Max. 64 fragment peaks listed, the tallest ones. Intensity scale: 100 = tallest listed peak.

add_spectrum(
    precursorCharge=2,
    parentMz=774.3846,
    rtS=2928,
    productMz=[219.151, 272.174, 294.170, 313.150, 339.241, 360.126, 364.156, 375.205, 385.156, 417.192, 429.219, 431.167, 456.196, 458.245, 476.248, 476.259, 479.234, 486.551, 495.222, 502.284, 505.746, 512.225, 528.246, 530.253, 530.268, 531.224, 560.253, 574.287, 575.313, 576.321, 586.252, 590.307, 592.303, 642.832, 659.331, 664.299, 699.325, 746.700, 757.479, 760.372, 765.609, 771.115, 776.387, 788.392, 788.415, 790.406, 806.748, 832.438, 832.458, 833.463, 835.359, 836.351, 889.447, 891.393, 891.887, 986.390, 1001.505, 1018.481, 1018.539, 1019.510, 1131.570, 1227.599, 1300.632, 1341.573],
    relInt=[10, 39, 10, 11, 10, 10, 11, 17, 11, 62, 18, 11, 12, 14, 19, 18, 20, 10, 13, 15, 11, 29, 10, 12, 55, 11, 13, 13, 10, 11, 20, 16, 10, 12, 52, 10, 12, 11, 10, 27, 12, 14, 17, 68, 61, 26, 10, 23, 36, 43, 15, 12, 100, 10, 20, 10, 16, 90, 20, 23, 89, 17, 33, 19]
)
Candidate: MVWIETPTNPTMK [99%]
Modifications: none; Theoretical neutral mass: 1546.7524 Da; Mass error: +1.5 ppm; Share of listed intensity explained: 39%; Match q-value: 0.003; Measured neutral mass: 1546.755 Da
Assigned peaks: 476.259 (y4+), 590.307 (y5+), 788.392 (y7+), 889.447 (y8+), 1018.481 (y9+), 1131.570 (y10+), 417.192 (b3+), 659.331 (b5+), 760.372 (b6+), 458.245 (y4-H2O+), 1300.632 (y11-NH3+), 313.150 (PTN internal)

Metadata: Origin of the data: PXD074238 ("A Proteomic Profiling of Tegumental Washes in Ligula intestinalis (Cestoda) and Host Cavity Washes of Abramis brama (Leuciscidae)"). Sample conditions: extract: PBS wash with protease inhibitors. The protein sample was treated with trypsin for digestion. Instrument: timsTOF Pro.